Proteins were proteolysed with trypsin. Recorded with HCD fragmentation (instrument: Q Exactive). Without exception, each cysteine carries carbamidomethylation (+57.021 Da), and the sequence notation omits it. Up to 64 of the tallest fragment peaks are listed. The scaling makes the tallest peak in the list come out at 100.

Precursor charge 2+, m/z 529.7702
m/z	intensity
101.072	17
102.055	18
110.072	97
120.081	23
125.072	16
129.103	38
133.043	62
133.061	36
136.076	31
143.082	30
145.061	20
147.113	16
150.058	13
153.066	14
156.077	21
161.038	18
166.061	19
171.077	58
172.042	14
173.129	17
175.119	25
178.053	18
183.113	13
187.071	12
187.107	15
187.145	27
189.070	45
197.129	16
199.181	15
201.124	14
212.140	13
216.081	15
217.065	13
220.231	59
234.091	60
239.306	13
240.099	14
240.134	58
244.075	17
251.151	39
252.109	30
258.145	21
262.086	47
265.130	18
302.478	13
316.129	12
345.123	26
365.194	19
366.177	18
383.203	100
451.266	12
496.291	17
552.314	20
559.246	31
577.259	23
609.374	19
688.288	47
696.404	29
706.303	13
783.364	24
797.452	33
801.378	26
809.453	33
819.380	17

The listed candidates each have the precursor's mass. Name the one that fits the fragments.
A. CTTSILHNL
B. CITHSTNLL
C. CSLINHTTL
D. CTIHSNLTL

Choice A (CTTSILHNL).

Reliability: 99%
Ions assigned: 383.203 -> y3; 496.291 -> y4; 609.374 -> y5; 696.404 -> y6; 797.452 -> y7; 262.086 -> b2; 365.194 -> y3-H2O; 366.177 -> y3-NH3; 240.134 -> y4-NH3++; 244.075 -> b2-H2O; 345.123 -> b3-H2O; 133.043 -> a1; 234.091 -> a2; 451.266 -> internal SILH; 110.072 -> imm(H)